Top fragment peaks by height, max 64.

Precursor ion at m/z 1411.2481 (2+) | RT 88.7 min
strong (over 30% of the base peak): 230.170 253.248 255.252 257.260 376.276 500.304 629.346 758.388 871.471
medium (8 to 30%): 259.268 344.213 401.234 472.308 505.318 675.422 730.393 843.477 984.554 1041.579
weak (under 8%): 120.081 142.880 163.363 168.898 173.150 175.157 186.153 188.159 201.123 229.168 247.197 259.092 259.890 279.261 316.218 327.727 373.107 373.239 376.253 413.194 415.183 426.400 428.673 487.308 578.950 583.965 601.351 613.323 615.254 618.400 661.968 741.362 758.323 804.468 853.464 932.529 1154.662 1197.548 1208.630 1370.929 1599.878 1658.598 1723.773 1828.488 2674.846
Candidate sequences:
1. (tmt)-NGVEEILGLGSLSDFEQEGLEK(tmt), almost certain
PTMs: a TMT 6/10/11-plex tag on the N-terminus and a TMT 6/10/11-plex tag on K22
Formula: C118[13C]8H203N27[15N]2O43
Calculated mass: 2820.4799 Da
Precursor mass error: +0.6 ppm
Explained intensity: 63%
Bond coverage: 16 of 21
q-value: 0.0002
From protein: Malate dehydrogenase (KIW84_044187, A0A9D5AQ33)
Protein positions: 340-361
Order taken from the database: G10-D14, F15-E16
Identified fragments: y1 at 376.28, y2 at 505.32, y3 at 618.40, y4 at 675.42, y5 at 804.47, y6 at 932.53, y8 at 1208.63, b1 at 344.21, b2 at 401.23, b3 at 500.30, b4 at 629.35, b5 at 758.39, b6 at 871.47, b7 at 984.55, b8 at 1041.58, b9 at 1154.66, y2-18 at 487.31, b5-17 at 741.36, b6-18 at 853.46, a1 at 316.22, a2 at 373.24, a3 at 472.31, a4 at 601.35, a5 at 730.39, a6 at 843.48, internal-SL at 201.12, internal-EE at 259.09, internal-GVEE at 415.18, imm F at 120.08, whole tag at 230.17

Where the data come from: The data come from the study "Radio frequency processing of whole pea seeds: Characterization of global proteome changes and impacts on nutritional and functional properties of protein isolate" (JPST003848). The sample material stems from Lathyrus oleraceus subsp. oleraceus. Experimental condition: material: seed protein isolate. Proteins were digested with trypsin. The measurements were made on Q Exactive.